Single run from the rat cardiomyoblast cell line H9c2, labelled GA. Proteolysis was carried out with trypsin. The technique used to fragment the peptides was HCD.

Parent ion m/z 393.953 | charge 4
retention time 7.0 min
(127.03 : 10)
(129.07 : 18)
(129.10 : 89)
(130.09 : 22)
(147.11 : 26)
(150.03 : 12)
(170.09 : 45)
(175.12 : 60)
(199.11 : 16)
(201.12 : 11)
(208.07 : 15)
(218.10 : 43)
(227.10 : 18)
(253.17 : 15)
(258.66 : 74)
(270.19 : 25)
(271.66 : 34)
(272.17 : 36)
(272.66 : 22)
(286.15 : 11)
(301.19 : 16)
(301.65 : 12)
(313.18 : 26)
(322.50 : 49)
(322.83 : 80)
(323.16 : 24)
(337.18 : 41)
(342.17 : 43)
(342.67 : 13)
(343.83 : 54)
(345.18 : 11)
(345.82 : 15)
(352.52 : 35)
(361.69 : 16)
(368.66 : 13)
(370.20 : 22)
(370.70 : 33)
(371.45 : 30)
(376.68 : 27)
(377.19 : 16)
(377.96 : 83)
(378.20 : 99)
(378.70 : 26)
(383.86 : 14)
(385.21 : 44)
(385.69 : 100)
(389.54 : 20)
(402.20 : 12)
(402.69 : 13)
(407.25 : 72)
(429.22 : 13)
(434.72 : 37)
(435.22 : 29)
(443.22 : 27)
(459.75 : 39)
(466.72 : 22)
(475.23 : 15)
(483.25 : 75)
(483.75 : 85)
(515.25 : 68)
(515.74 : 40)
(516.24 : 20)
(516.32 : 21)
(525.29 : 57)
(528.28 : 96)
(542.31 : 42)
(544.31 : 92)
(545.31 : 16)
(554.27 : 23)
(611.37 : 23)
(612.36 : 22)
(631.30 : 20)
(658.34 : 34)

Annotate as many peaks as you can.
175.12 = y(1)+ +R | 272.17 = y(2)+ +P | 542.31 = y(5)+ +GGR | 271.66 = y(5)++ | 345.18 = y(6)++ +M[Oxidation] | 402.20 = y(7)++ +N | 466.72 = y(8)++ +E | 515.25 = y(9)++ +P | 343.83 = y(9)+++ | 270.19 = b(2)+ +IR | 407.25 = b(3)+ +H | 544.31 = b(4)+ +H | 272.66 = b(4)++ | 525.29 = y(5)-NH3+ | 313.18 = y(6)-CH4SO++ | 370.20 = y(7)-CH4SO++ | 434.72 = y(8)-CH4SO++ | 483.25 = y(9)-CH4SO++ | 253.17 = b(2)-NH3+ | 377.19 = b(6)-NH3++ | 377.96 = precursor-CH4SO++++ | 528.28 = int(RHHP) | 378.20 = precursor-CH4SO++++ isotope | 483.75 = y(9)-CH4SO++ isotope

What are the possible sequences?
IRHHPENM[Oxidation]GGRPR
Probability: 0.99
Runners-up: none close